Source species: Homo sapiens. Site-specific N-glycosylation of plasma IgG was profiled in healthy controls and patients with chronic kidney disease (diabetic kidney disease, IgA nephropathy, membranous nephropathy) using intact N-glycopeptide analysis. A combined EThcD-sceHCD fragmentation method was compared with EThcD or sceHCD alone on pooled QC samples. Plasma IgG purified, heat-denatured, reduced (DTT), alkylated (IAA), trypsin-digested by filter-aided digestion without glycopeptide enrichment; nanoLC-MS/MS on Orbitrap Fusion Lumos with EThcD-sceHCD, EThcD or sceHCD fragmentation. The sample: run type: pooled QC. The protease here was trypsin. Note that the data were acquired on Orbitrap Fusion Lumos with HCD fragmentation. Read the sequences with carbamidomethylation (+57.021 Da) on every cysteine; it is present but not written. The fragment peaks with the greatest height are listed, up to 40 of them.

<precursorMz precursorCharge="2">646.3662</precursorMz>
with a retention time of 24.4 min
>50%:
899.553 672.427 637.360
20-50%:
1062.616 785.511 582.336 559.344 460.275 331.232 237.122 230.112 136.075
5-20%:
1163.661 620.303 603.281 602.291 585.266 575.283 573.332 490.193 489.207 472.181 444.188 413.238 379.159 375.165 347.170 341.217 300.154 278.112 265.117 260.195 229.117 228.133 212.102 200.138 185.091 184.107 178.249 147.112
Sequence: no peptide assigned